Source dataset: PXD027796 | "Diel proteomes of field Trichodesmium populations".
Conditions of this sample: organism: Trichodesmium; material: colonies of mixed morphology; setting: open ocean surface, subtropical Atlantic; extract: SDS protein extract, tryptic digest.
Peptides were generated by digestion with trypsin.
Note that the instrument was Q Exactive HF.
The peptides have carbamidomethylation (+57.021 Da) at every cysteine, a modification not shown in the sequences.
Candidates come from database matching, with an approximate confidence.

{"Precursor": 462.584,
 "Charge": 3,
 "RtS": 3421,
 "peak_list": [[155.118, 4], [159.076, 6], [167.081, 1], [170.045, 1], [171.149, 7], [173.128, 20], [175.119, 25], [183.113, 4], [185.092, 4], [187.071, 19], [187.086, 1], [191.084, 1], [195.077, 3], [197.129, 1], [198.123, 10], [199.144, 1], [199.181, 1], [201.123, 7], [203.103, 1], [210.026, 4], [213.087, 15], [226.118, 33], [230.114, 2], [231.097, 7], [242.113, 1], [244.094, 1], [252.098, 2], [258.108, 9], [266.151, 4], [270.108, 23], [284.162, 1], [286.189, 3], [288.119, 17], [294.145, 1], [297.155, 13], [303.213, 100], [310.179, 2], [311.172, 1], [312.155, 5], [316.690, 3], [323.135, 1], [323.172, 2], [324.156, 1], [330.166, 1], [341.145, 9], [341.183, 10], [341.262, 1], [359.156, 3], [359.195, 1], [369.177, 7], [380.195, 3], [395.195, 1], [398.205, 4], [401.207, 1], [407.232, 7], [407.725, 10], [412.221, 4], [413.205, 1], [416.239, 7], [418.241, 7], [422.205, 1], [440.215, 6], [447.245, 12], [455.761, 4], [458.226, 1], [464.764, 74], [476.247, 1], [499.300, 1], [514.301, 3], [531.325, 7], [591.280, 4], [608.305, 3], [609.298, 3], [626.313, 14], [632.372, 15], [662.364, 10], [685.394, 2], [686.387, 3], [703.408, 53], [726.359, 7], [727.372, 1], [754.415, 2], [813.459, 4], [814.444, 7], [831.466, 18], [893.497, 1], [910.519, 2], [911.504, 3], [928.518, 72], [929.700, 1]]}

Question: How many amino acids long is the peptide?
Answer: The peptide is 13 residues long.

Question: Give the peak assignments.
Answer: {"y1": 175.119, "y2": 303.213, "y3": 418.241, "y4": 531.325, "y5": 632.372, "y5++": 316.690, "y6": 703.408, "y7": 831.466, "y7++": 416.239, "y8": 928.518, "y8++": 464.764, "y9++": 514.301, "b3": 258.108, "b4": 359.156, "b5": 458.226, "y2-NH3": 286.189, "y6-H2O": 685.394, "y6-NH3": 686.387, "y7-H2O": 813.459, "y7-NH3": 814.444, "y7-H2O++": 407.232, "y7-NH3++": 407.725, "y8-H2O": 910.519, "y8-H2O++": 455.761, "b4-H2O": 341.145, "b5-H2O": 440.215, "a3": 230.114, "int. GE-CO": 159.076, "int. TV-CO": 173.128, "int. TV-H2O": 183.113, "int. GE": 187.071, "int. VP": 197.129, "int. PQ-CO": 198.123, "int. TV": 201.123, "int. ET-CO": 203.103, "int. ET-H2O": 213.087, "int. PQ": 226.118, "int. ET": 231.097, "int. GET-H2O": 270.108, "int. GET": 288.119, "int. PQA": 297.155, "int. ETV-H2O": 312.155, "int. ETV": 330.166, "int. PQAT": 398.205, "int. PQATLD": 626.313}

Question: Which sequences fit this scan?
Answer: AGETVPQATLDKR, probability 0.99

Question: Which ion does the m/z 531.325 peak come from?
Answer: m/z 531.325 is y4: the last 4 residues (LDKR), charge 1+.

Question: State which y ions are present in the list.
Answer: y1, y2, y3, y4, y5, y6, y7, y8 and y9.

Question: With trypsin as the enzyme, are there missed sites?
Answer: Cleavage was missed after K12, for a total of 1.